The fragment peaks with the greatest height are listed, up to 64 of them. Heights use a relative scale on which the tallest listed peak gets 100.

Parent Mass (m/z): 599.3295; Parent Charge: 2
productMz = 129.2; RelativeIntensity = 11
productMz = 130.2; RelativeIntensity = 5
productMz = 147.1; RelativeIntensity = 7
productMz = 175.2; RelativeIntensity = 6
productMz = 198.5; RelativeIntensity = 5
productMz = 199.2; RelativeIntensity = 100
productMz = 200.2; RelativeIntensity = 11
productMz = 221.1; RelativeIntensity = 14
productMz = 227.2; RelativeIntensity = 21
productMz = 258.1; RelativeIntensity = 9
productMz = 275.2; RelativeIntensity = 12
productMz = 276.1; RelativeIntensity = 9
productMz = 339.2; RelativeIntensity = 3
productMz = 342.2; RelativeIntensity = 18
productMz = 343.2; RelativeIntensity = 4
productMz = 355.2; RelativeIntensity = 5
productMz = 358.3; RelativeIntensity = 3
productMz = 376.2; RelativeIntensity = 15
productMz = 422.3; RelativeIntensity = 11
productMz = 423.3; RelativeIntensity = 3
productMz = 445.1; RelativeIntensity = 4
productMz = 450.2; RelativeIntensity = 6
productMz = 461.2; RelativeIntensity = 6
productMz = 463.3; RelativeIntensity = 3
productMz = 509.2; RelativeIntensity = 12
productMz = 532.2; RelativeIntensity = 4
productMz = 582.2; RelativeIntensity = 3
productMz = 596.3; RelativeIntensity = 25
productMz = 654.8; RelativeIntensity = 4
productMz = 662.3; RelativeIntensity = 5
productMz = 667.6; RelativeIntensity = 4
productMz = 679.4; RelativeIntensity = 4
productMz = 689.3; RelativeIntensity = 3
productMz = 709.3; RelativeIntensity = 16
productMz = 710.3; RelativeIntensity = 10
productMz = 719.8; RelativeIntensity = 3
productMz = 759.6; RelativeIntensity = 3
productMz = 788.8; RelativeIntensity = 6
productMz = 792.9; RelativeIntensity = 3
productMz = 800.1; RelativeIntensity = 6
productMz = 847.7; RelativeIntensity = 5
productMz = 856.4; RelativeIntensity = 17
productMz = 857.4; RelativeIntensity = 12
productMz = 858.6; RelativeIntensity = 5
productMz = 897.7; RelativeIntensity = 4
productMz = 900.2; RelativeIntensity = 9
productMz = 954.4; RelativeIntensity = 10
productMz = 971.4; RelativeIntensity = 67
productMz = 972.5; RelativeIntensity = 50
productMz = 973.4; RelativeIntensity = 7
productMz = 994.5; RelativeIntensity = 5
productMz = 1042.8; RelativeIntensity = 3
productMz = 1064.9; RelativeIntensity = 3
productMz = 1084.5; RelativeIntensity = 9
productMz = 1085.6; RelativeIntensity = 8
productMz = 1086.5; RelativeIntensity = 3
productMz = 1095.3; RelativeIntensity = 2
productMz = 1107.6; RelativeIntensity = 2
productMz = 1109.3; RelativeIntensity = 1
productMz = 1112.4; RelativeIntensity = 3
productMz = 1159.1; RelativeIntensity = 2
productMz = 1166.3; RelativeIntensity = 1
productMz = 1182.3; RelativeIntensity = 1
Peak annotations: a2 (199.2), y8 (971.4), y8 13C (972.5), y5 (596.3), b2 (227.2), b3 (342.2), y7 (856.4), y6 (709.3), y4 (509.2), y2 (275.2), y3 (422.3), y1-H2O or y2-H2O++ (129.2), y8-NH3 (954.4), y9 (1084.5), y2-NH3 (258.1), y1 (147.1), a4 (461.2), y6++ (355.2), y3 13C (423.3), b6 (689.3)
Sequences that fit:
  LIDFLSSFQK	0.99
Error: +0.3 ppm | Share of listed intensity explained: 65% | Bond coverage: 9 of 9 | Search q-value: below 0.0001

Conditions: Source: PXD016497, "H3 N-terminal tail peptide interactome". This one is from Xenopus laevis. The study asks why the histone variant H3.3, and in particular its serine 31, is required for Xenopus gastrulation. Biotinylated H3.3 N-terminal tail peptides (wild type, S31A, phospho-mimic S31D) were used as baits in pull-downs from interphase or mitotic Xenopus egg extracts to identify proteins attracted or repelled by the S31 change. Sample details: material: egg extract; extract: biotinylated H3.3 N-terminal tail peptide pull-down, streptavidin beads. Digested with trypsin. Spectra were acquired by HCD fragmentation; the instrument was Orbitrap Fusion. MS2 resolution: low (0.5 m/z tolerance).